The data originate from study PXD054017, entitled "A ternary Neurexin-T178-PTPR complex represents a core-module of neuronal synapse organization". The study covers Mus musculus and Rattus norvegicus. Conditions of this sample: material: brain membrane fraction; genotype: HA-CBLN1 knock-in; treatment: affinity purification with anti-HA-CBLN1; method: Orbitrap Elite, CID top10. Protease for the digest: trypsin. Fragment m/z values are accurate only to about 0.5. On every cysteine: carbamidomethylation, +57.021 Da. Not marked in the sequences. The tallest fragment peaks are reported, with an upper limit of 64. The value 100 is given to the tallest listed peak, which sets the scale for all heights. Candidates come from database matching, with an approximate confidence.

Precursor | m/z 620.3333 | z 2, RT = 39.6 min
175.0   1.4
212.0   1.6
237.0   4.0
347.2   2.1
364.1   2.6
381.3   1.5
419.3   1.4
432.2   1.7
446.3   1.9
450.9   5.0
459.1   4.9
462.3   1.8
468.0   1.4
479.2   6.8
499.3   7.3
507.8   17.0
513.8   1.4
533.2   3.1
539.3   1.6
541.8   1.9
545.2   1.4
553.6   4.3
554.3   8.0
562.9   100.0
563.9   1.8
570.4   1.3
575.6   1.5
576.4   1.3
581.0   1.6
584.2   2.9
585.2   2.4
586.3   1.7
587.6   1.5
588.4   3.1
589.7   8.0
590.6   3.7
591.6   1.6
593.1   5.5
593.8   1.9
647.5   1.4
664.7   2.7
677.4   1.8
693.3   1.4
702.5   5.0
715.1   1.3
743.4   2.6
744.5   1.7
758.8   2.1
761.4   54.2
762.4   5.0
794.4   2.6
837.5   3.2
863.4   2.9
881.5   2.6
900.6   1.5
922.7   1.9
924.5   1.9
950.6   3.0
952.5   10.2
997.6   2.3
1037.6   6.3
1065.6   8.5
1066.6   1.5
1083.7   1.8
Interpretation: D[Dehydrated]QPRPAFSAIR (0.40)
Precursor neutral mass: 1238.652 Da
Peak assignments:
479.2 → b(4)
507.8 → y(9)(2+)
562.9 → y(10)-H2O(2+)
743.4 → y(7)-H2O
761.4 → y(7)
762.4 → y(7) 13C
794.4 → b(7)
863.4 → b(8)-H2O
881.5 → b(8)
952.5 → b(9)
997.6 → y(9)-NH3
1037.6 → a(10)
1065.6 → b(10)
1066.6 → b(10) 13C